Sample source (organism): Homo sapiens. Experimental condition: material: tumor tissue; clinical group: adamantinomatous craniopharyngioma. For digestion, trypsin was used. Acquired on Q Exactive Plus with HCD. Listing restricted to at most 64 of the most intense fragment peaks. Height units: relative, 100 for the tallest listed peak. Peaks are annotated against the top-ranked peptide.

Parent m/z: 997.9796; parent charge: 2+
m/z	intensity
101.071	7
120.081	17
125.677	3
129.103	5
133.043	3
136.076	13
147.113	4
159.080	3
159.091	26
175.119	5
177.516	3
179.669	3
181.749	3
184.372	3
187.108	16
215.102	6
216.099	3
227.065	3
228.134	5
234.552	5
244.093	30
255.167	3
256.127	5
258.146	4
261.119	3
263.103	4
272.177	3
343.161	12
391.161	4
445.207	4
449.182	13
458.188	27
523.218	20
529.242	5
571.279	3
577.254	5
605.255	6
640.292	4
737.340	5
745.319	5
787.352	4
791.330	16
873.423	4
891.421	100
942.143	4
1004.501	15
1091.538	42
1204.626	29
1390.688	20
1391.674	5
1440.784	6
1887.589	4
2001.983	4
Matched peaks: 147.113 -> y1 | 523.218 -> y4 | 737.340 -> y6 | 891.421 -> y8 | 1004.501 -> y9 | 1091.538 -> y10 | 1204.626 -> y11 | 1390.688 -> y12 | 215.102 -> b2 | 343.161 -> b3 | 458.188 -> b4 | 605.255 -> b5 | 791.330 -> b6 | 129.103 -> y1-H2O | 258.146 -> y2-H2O | 873.423 -> y8-H2O | 187.108 -> a2 | 216.099 -> internal-QD-CO | 228.134 -> internal-VQ | 244.093 -> internal-QD | 256.127 -> internal-PGT | 263.103 -> internal-DF | 391.161 -> internal-QDF | 449.182 -> internal-DFW | 529.242 -> internal-PGTLC[Carbamidomethyl] | 101.071 -> immonium Q | 120.081 -> immonium F | 133.043 -> immonium C(cam) | 159.091 -> immonium W
What it could be:
1. DVQDFWISLPGTLC[Carbamidomethyl]SEK, 0.99
PTMs: carbamidomethylation on C14
Chemical formula: C89H135N21O29S
Calculated monoisotopic mass: 1993.9455 Da
Precursor mass error: -0.4 ppm
Intensity explained: 82%
Bond coverage: 11 of 16
Protein: Glypican-1 (GPC1, P35052)
Location: 388-404
Protein's organism: Homo sapiens
Neutral mass: 1993.945 Da
Order not shown by the fragments: D1-V2, P10-G11, T12-L13, C14-E16